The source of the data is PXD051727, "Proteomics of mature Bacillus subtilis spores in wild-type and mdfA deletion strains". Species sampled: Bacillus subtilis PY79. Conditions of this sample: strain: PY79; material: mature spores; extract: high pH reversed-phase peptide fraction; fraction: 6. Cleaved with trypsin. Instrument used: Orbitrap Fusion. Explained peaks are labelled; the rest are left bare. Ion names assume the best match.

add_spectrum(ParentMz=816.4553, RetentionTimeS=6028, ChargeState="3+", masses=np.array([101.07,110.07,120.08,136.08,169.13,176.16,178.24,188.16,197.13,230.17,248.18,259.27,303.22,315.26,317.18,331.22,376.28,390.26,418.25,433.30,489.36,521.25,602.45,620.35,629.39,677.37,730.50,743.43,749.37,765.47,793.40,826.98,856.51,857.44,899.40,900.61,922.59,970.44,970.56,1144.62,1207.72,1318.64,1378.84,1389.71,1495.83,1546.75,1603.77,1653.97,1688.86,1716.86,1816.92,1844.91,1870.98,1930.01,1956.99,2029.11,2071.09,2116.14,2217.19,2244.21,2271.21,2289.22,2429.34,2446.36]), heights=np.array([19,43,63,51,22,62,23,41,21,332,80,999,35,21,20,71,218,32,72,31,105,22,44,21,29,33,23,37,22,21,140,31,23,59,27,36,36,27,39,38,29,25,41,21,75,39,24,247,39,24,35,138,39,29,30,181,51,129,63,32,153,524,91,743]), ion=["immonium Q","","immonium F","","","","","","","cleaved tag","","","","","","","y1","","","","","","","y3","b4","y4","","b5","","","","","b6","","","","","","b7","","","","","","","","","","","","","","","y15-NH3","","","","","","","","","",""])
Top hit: (tmt)-GTLQNINVPALLC(cam)FGEDK(tmt) (strong, 90%)
Modified residues: a TMT 6/10/11-plex tag on the N-terminus, carbamidomethylation on C13 and a TMT 6/10/11-plex tag on K18
Elemental formula: C103[13C]8H181N25[15N]2O32S
Theoretical neutral mass: 2446.3296 Da
Explained intensity: 14%
Bonds covered: 7 of 17
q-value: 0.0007
Protein match: AB hydrolase superfamily protein YdjP (ydjP, O34592)
Location: 201-218
Precursor neutral mass: 2446.344 Da
Residues the ladder does not order: G1-Q4, V8-F14, E16-D17